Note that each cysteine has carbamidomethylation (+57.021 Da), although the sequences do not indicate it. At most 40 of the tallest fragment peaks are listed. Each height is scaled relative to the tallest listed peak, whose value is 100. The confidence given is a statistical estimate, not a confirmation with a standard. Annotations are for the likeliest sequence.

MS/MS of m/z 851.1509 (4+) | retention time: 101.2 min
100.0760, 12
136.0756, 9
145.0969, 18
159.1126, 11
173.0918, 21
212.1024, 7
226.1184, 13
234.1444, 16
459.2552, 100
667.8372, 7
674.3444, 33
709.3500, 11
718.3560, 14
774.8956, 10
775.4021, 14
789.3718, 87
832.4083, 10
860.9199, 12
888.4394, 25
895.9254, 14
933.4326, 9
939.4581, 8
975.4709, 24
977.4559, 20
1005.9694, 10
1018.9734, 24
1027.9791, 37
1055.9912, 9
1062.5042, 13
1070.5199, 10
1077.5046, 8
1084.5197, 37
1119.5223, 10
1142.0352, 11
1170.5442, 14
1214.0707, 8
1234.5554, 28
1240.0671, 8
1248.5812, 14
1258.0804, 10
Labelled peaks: 234.14: y2, 459.26: y4, 674.34: y6, 789.37: y7, 888.44: y8, 975.47: y9, 1062.50: y10, 1119.52: y11, 1234.56: y12, 173.09: b2, 895.93: b17(2+), 977.46: b18(2+), 1027.98: b19(2+), 1084.52: b20(2+), 1142.04: b21(2+), 1170.54: b22(2+), 1214.07: b23(2+), 212.10: b3-H2O, 1018.97: b19-H2O(2+), 1248.58: b24-H2O(2+), 145.10: a2, 226.12: internal QP, 136.08: imm(Y)
Leading candidate: ATGSTSDPGNRNRSELFYTLN(deam)GSSVDSQPQSK, 0.90
Modified residues: deamidation on N21
Elemental formula: C140H221N43O56
Intensity explained: 77%
Source protein: Ubiquitin carboxyl-terminal hydrolase CYLD (CYLD, Q9NQC7)
Position in protein: 339-370
Taxon: Homo sapiens
Precursor neutral mass: 3400.574 Da

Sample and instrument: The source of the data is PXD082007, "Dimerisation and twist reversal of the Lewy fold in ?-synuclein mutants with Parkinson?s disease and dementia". The biological material was derived from Homo sapiens. Experimental condition: material: brain; extract: sarkosyl-insoluble fraction; clinical group: Parkinson's disease; method: label-free LC-MS/MS, Q Exactive Plus. Digested with trypsin. MS2 fragmentation method: HCD.